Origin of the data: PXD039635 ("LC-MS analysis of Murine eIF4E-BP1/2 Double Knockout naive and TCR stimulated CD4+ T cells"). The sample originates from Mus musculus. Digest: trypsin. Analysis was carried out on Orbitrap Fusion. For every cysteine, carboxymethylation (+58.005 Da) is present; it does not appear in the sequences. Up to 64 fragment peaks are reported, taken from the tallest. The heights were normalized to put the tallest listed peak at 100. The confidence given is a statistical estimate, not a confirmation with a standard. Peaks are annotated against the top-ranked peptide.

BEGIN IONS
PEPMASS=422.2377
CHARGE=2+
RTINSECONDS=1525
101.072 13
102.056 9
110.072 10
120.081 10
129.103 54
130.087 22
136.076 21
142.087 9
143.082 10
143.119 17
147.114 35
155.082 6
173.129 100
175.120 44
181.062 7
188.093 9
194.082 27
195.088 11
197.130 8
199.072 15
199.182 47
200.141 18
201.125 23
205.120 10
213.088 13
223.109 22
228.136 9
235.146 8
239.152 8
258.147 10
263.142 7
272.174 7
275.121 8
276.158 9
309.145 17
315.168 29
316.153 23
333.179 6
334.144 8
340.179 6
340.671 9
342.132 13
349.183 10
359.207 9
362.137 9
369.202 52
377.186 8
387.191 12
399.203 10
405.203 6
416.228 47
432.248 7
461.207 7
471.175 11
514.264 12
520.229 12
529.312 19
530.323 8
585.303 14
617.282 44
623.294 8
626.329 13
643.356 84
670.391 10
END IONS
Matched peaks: 173.13 = a2, 175.12 = y1, 201.13 = b2, 315.17 = b3, 359.21 = y3, 399.20 = y4-NH3, 416.23 = y4, 529.31 = y5, 626.33 = y6-NH3, 643.36 = y6
Peptide: TVNIGPSR
Confidence: strong
Other possibilities: n/a
PTMs: none | Monoisotopic mass: 842.4610 Da | Source protein: Protein THEMIS (Themis, Q8BGW0) | Protein positions: 105-112 | Species: Mus musculus | Precursor neutral mass: 842.461 Da | Order not shown by the fragments: T1-V2, P6-S7